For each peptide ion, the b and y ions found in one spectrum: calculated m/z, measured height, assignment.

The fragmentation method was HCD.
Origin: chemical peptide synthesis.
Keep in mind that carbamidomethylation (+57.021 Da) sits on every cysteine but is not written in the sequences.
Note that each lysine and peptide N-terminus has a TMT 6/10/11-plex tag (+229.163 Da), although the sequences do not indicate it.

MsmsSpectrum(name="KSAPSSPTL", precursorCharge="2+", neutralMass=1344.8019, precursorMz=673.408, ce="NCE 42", ions=[(132.102,60,"y1+"),(233.150,540,"y2+"),(330.202,570,"y3+"),(417.234,70,"y4+"),(421.779,190,"b4++"),(465.295,1000,"b5++"),(508.811,820,"b6++"),(557.337,50,"b7++"),(587.428,440,"b1+"),(601.319,90,"y6+"),(607.861,160,"b8++"),(674.460,390,"b2+"),(745.497,570,"b3+"),(842.550,30,"b4+"),(929.582,220,"b5+"),(1016.614,260,"b6+")])

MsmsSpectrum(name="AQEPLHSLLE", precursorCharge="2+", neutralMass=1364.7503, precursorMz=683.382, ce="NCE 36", ions=[(148.060,10,"y1+"),(261.145,40,"y2+"),(301.207,50,"b1+"),(429.266,100,"b2+"),(453.256,400,"b6++"),(496.772,400,"b7++"),(553.314,50,"b8++"),(558.308,350,"b3+"),(598.320,20,"y5+"),(609.856,10,"b9++"),(655.361,170,"b4+"),(768.445,1000,"b5+"),(808.456,20,"y7+"),(905.504,50,"b6+")])

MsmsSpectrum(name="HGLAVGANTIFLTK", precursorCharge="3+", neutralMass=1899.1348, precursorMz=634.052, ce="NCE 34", ions=[(269.171,32,"b3++"),(304.690,105,"b4++"),(354.224,74,"b5++"),(367.229,53,"b1+"),(376.276,316,"y1+"),(382.734,358,"b6++"),(418.253,189,"b7++"),(424.251,32,"b2+"),(475.274,358,"b8++"),(477.323,811,"y2+"),(525.798,642,"b9++"),(537.335,116,"b3+"),(568.847,11,"y8++"),(582.340,42,"b10++"),(590.407,495,"y3+"),(608.372,263,"b4+"),(655.875,21,"b11++"),(707.440,253,"b5+"),(737.476,1000,"y4+"),(764.462,116,"b6+"),(835.499,189,"b7+"),(850.560,105,"y5+"),(949.542,74,"b8+"),(951.608,21,"y6+"),(1050.589,53,"b9+"),(1065.651,11,"y7+"),(1163.673,21,"b10+")])

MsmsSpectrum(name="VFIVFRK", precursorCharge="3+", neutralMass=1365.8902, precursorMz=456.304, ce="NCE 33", ions=[(266.692,54,"y2++"),(329.239,322,"b1+"),(340.226,36,"y3++"),(376.276,643,"y1+"),(389.760,36,"y4++"),(446.303,71,"y5++"),(476.307,804,"b2+"),(496.318,232,"b6++"),(519.837,447,"y6++"),(589.391,1000,"b3+"),(679.445,36,"y3+"),(688.460,357,"b4+"),(835.528,54,"b5+"),(1038.666,36,"y6+")])

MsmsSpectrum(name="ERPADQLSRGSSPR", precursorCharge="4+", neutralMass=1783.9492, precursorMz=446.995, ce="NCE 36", ions=[(175.119,60,"y1+"),(258.161,90,"b2++"),(272.172,40,"y2+"),(359.213,50,"b1+"),(373.699,30,"y7++"),(399.719,260,"b5++"),(424.221,20,"y12+++"),(428.240,30,"b9+++"),(430.241,50,"y8++"),(446.236,30,"y4+"),(447.247,1000,"b10+++"),(463.748,140,"b6++"),(476.255,30,"y13+++"),(494.270,220,"y9++"),(503.257,130,"y5+"),(505.269,80,"b12+++"),(520.290,40,"b7++"),(537.620,30,"b13+++"),(551.784,110,"y10++"),(563.806,30,"b8++"),(587.302,70,"y11++"),(635.829,120,"y12++")])

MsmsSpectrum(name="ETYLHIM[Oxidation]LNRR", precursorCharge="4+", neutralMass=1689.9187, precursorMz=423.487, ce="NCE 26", ions=[(175.119,111,"y1+"),(319.180,444,"y7+++"),(353.195,111,"y5++"),(356.875,111,"y8+++"),(359.213,111,"b1+"),(409.737,611,"y6++"),(437.237,222,"b5++"),(460.260,611,"b2+"),(478.266,1000,"y7++"),(534.808,333,"y8++"),(623.324,1000,"b3+"),(666.864,56,"y10++"),(736.408,556,"b4+")])